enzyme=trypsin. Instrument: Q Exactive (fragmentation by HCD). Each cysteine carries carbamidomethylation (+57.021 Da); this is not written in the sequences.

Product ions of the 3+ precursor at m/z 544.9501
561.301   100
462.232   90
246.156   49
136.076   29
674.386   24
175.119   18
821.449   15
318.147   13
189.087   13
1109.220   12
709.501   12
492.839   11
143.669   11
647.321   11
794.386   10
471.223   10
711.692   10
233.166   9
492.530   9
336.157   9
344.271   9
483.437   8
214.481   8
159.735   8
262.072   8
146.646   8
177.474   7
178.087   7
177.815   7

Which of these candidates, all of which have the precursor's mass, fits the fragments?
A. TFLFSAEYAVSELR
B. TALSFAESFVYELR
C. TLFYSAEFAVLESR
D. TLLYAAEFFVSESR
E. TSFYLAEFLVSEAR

Answer: E

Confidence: 99%
Peak assignments: 175.12 -> y1 | 246.16 -> y2 | 462.23 -> y4 | 561.30 -> y5 | 674.39 -> y6 | 821.45 -> y7 | 189.09 -> b2 | 336.16 -> b3 | 318.15 -> b3-H2O | 136.08 -> Imm-Y